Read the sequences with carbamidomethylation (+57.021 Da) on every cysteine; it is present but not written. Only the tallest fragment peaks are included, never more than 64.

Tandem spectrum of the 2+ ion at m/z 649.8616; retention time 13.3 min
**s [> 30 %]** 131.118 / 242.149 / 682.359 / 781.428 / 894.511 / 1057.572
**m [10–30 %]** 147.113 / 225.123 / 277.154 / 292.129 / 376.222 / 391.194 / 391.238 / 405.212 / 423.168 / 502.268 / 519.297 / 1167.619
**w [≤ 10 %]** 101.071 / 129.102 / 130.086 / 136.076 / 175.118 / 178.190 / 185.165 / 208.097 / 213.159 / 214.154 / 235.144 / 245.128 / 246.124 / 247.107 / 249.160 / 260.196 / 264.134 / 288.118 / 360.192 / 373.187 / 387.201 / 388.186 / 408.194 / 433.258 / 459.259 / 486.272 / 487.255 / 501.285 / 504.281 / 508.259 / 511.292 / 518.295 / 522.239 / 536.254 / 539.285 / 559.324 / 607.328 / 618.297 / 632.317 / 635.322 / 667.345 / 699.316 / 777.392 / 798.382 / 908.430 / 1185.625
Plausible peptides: {"IQYLVYQMLK": "near certain"}
Mods: none | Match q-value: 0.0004 | Order not shown by the fragments: none
Labelled peaks: 1057.572: y8; 242.149: b2; 682.359: y5; 781.428: y6; 894.511: y7; 405.212: b3; 292.129: internal QY; 225.123: b2-NH3; 391.238: y3; 519.297: y4; 277.154: internal YL; 376.222: internal YLV; 423.168: internal YQM; 391.194: internal VYQ; 502.268: y4-NH3; 147.113: y1; 136.076: Imm-Y; 388.186: b3-NH3; 249.160: internal YL-CO; 260.196: y2; 536.254: internal YQML; 504.281: internal QYLV; 264.134: internal QY-CO; 522.239: internal VYQM; 129.102: y1-H2O; 501.285: y4-H2O; 1185.625: y9; 214.154: a2; 130.086: y1-NH3; 185.165: internal LV-CO; 373.187: internal QML; 101.071: Imm-Q; 539.285: internal YLVY; 213.159: internal LV; 518.295: b4; 387.201: b3-H2O

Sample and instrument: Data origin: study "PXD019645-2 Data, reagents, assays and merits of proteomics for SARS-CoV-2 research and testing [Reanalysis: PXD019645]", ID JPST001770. Peptides were generated by digestion with trypsin. Recorded on Orbitrap Fusion Lumos.